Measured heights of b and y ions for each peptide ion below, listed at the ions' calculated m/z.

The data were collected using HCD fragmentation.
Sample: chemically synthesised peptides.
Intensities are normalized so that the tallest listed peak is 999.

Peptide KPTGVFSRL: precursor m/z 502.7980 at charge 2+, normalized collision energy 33
• 132.102 → 8 y1;
• 226.155 → 194 b2;
• 288.203 → 6 y2;
• 311.190 → 3 y5(2+);
• 327.203 → 47 b3;
• 375.235 → 26 y3;
• 384.224 → 7 b4;
• 437.251 → 49 b8(2+);
• 438.751 → 228 y8(2+);
• 483.293 → 18 b5;
• 522.303 → 123 y4;
• 621.372 → 54 y5;
• 630.361 → 10 b6;
• 678.393 → 354 y6;
• 717.393 → 9 b7;
• 779.441 → 569 y7;
• 876.494 → 999 y8

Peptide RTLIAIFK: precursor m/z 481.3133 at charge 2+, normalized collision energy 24
• 147.113 → 360 y1;
• 278.184 → 31 b5(2+);
• 294.181 → 568 y2;
• 334.726 → 46 b6(2+);
• 371.240 → 8 b3;
• 407.265 → 44 y3;
• 408.261 → 18 b7(2+);
• 478.302 → 46 y4;
• 484.324 → 62 b4;
• 555.361 → 328 b5;
• 591.386 → 9 y5;
• 668.445 → 999 b6;
• 704.471 → 9 y6;
• 805.518 → 45 y7;
• 815.514 → 582 b7

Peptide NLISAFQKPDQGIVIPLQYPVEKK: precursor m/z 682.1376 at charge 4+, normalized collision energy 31
• 147.113 → 34 y1;
• 228.134 → 840 b2;
• 275.208 → 72 y2;
• 300.689 → 19 y5(2+);
• 341.218 → 460 b3;
• 382.221 → 21 y6(2+);
• 428.250 → 36 b4;
• 446.250 → 19 y7(2+);
• 502.792 → 19 y8(2+);
• 503.319 → 7 y4;
• 551.319 → 857 y9(2+);
• 600.372 → 267 y5;
• 607.861 → 169 y10(2+);
• 608.680 → 13 y16(3+);
• 646.356 → 14 b6;
• 650.338 → 35 b12(2+);
• 657.395 → 29 y11(2+);
• 694.065 → 9 y18(3+);
• 706.880 → 19 b13(2+);
• 742.448 → 15 y13(2+);
• 743.088 → 31 y19(3+);
• 756.414 → 19 b14(2+);
• 763.435 → 156 y6;
• 766.767 → 33 y20(3+);
• 774.414 → 14 b7;
• 795.777 → 118 y21(3+);
• 806.477 → 9 y14(2+);
• 833.472 → 69 y22(3+);
• 891.493 → 106 y7;
• 912.517 → 56 y16(2+);
• 976.564 → 35 y17(2+);
• 1004.578 → 63 y8;
• 1040.594 → 8 y18(2+);
• 1101.630 → 999 y9;
• 1114.128 → 12 y19(2+);
• 1149.646 → 10 y20(2+);
• 1193.162 → 12 y21(2+);
• 1214.714 → 106 y10;
• 1313.783 → 65 y11

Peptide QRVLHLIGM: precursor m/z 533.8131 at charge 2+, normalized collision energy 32
• 150.058 → 158 y1;
• 207.080 → 98 y2;
• 249.163 → 54 b4(2+);
• 317.693 → 999 b5(2+);
• 320.164 → 50 y3;
• 374.235 → 722 b6(2+);
• 430.777 → 169 b7(2+);
• 459.288 → 156 b8(2+);
• 497.319 → 116 b4;
• 634.378 → 610 b5;
• 747.462 → 285 b6

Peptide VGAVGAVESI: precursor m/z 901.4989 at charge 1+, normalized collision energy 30
• 132.102 → 35 y1;
• 157.097 → 39 b2;
• 219.134 → 61 y2;
• 228.134 → 496 b3;
• 327.203 → 257 b4;
• 348.177 → 87 y3;
• 384.224 → 127 b5;
• 447.245 → 29 y4;
• 455.261 → 999 b6;
• 518.282 → 18 y5;
• 554.330 → 214 b7;
• 575.304 → 33 y6;
• 674.372 → 49 y7;
• 683.372 → 102 b8;
• 745.409 → 15 y8;
• 770.404 → 36 b9